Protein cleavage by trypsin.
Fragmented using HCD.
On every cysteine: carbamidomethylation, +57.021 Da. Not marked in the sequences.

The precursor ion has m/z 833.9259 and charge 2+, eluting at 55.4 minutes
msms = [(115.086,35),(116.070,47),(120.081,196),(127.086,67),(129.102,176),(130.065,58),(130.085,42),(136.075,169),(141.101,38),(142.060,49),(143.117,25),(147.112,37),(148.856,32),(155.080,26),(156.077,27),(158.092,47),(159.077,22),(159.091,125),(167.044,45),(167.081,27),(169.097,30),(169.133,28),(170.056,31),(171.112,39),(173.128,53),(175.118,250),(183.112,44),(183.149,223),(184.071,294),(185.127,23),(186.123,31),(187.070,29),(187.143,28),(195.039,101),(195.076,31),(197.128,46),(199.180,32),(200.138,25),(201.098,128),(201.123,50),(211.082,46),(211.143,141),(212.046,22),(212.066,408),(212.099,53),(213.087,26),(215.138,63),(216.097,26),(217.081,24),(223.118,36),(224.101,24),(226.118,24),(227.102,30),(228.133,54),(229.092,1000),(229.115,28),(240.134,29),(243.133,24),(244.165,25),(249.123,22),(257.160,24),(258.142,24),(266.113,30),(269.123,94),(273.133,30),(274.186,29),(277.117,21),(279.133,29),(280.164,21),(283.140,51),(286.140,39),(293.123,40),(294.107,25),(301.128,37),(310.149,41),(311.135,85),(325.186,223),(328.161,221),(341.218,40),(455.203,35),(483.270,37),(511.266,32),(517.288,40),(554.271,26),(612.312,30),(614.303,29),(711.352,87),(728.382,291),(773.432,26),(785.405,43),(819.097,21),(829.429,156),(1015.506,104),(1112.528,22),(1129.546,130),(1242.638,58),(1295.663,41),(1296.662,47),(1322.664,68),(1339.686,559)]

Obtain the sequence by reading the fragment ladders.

For the precursor at m/z 833.9259 in charge state 2+, the neutral mass is 1665.837 Da.

y ions in order from the C-terminus, measured from water plus a proton (19.018):
y1 175.118: +156.100 = R
y2 274.186: +99.068 = V
y4 517.288: +243.102 = a gap consistent with D + K, or D + Q, or E + N, or G + W
y6 728.382: +211.094 = a gap consistent with N + P
y7 829.429: +101.047 = T
y8 1015.506: +186.077 = W
y9 1129.546: +114.040 = N
y10 1242.638: +113.092 = L/I
y11 1339.686: +97.048 = P
Whole peptide (MH+) minus the last y ion: 327.16 = an unassigned stretch

From the N-terminus, the b series, with one proton (1.007) as its origin:
b2 229.092: +228.085 = a gap consistent with M + P, or N + N
b3 328.161: +99.069 = V

Reading, N- to C-terminus: <gap 228.085>VPLNWT<gap 211.094><gap 243.102>VR (unresolved stretches are given as masses). Each L may be isoleucine.

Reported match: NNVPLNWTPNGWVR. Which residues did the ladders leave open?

- NN: calculated 228.086, observed 228.085
- PN: calculated 211.096, observed 211.094
- GW: calculated 243.101, observed 243.102
Its calculated mass is 1665.838 Da, and the precursor gives 1665.837.

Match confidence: 99%
Peak identities: y1 = 175.118 | y2 = 274.186 | y4 = 517.288 | y6 = 728.382 | y7 = 829.429 | y8 = 1015.506 | y9 = 1129.546 | y10 = 1242.638 | y11 = 1339.686 | b2 = 229.092 | b3 = 328.161 | y1-NH3 = 158.092 | y2-NH3 = 257.160 | y5-NH3 = 614.303 | y6-NH3 = 711.352 | y9-NH3 = 1112.528 | y11-NH3 = 1322.664 | b2-H2O = 211.082 | b2-NH3 = 212.066 | b3-H2O = 310.149 | b3-NH3 = 311.135 | a2 = 201.098 | int. VP-CO = 169.133 | int. PL-CO = 183.149 | int. VP = 197.128 | int. LN-CO = 200.138 | int. PL = 211.143 | int. LN = 228.133 | int. PNG = 269.123 | int. NW-CO = 273.133 | int. NW = 301.128 | int. PLN = 325.186 | int. PNGW = 455.203 | int. PLNW = 511.266 | int. PNGWV = 554.271 | int. PLNWT = 612.312 | imm W = 159.091